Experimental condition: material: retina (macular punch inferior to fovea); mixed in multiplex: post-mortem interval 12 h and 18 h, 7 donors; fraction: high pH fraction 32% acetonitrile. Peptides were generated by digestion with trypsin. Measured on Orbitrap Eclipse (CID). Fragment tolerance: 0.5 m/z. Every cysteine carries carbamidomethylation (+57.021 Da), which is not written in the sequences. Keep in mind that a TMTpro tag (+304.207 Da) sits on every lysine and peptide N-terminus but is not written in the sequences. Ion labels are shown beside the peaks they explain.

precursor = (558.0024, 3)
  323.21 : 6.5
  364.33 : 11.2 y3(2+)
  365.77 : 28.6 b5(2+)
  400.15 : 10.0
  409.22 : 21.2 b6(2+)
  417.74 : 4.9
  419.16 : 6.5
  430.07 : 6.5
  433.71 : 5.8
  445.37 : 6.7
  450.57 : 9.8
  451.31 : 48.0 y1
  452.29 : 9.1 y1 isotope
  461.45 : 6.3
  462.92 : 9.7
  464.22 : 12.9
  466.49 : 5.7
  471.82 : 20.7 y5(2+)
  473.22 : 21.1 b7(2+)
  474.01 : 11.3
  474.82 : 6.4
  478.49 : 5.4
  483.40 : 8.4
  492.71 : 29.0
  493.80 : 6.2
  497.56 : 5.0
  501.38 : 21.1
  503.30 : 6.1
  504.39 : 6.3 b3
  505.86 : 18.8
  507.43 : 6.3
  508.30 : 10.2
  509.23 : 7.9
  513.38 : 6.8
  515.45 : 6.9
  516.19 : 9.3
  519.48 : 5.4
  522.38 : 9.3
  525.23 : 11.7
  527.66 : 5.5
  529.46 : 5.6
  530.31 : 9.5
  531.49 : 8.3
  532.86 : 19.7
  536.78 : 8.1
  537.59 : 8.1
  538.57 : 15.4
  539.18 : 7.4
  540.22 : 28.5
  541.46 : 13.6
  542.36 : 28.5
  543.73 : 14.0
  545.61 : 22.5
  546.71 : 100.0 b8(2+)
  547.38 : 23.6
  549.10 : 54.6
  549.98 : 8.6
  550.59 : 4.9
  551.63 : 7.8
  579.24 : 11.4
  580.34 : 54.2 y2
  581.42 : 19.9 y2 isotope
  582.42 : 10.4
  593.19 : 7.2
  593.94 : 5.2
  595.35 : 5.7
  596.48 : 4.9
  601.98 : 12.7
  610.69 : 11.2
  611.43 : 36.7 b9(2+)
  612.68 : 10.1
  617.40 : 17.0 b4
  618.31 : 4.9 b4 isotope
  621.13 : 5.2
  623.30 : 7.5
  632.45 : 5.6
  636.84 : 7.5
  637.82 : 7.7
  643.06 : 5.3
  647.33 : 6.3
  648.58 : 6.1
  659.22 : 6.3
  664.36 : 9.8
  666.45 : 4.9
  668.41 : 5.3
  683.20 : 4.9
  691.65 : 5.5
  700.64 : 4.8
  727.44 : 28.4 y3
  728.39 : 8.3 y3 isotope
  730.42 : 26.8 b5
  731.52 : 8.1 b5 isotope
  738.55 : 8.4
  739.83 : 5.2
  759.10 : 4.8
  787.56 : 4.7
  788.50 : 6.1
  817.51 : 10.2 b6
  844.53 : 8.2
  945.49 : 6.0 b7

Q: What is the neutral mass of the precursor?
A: It is 1670.985 Da, since (m/z − 1.00728) × 3 gives that value.

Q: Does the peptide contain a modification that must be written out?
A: Nope.

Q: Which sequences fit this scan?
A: AGAILSQFEK
Est. probability: 99%

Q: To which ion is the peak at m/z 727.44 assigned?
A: m/z 727.44 = y3; the last 3 residues (FEK), charge 1+.

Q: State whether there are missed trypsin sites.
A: Zero.

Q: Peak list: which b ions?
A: b3, b4, b5, b6, b7, b8 and b9.

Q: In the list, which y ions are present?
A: y1, y2, y3 and y5.